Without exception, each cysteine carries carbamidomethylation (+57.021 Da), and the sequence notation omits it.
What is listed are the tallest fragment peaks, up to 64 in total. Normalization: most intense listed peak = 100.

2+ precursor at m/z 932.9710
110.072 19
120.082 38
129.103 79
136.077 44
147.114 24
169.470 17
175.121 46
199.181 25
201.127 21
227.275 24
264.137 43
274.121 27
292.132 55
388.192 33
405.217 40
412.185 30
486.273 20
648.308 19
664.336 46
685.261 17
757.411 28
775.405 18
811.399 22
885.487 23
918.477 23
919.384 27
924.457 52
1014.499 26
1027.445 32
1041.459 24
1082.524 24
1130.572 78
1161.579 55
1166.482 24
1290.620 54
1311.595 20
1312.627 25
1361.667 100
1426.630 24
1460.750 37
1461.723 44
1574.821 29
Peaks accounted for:
110.07 → imm H
120.08 → imm F
136.08 → imm Y
175.12 → y1
264.14 → a2
274.12 → b2-H2O
292.13 → b2
388.19 → b3-NH3
405.22 → b3
486.27 → b4-H2O
757.41 → y6
885.49 → y7
924.46 → p-NH3^2+
1014.50 → y8
1161.58 → y9
1290.62 → y10
1361.67 → y11
1460.75 → y12
Proposed peptide: QYIVAEFEQGHQFLR - 99%
Precursor error: +0.4 ppm | Bond coverage: 9 of 14 | Protein match: Tripartite motif-containing protein 26 (TRIM26, Q12899) | Residues: 186-200 | Species: Homo sapiens | Observed mass: 1863.927 Da | Residues whose order the peaks leave open: Q1-Y2, G10-L14

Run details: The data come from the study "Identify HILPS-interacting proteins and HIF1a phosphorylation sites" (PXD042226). The biological material was derived from Homo sapiens. Proteins were digested with trypsin. Instrument: Q Exactive; fragmentation: HCD.